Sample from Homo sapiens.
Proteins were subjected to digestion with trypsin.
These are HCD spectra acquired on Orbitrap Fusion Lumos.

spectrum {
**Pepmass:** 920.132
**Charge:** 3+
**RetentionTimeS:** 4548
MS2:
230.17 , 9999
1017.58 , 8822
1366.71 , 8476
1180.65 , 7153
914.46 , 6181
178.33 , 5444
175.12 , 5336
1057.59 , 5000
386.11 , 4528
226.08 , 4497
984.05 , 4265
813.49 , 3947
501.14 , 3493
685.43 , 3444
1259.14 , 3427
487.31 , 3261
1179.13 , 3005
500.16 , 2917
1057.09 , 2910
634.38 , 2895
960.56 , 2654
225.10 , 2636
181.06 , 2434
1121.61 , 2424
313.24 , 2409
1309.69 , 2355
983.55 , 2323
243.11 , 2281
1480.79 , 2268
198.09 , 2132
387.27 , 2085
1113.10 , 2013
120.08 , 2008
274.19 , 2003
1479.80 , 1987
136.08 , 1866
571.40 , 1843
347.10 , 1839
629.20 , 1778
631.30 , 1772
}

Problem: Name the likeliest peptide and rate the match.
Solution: QNC(cam)DQFEK(tmt)LGEYGFQNALIVR (prob. 0.99)

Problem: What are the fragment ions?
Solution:
120.08 → imm F
136.08 → imm Y
175.12 → y1
225.10 → b2-H2O
226.08 → b2-NH3
230.17 → intact tag
243.11 → b2
274.19 → y2
386.11 → b3-NH3
387.27 → y3
487.31 → int(EK(tmt))
500.16 → b4-H2O
501.14 → b4-NH3
571.40 → y5
629.20 → b5-NH3
631.30 → b8-H2O 2+
634.38 → int(FEK(tmt))
685.43 → y6
813.49 → y7
914.46 → precursor-NH3 3+
960.56 → y8
983.55 → y15 2+
984.05 → y15 2+ M+1
1017.58 → y9
1057.09 → y16 2+
1057.59 → y16 2+ M+1
1180.65 → y10
1309.69 → y11
1366.71 → y12
1479.80 → y13
1480.79 → y13 M+1

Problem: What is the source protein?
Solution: Albumin (ALB, P02769, Bos taurus), residues 413 to 433.

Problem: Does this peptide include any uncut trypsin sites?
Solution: 1 skipped, after K8.

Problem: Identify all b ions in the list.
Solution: b2.

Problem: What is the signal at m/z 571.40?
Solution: m/z 571.40 is labelled y5, which refers to the last 5 residues (ALIVR), charge 1+.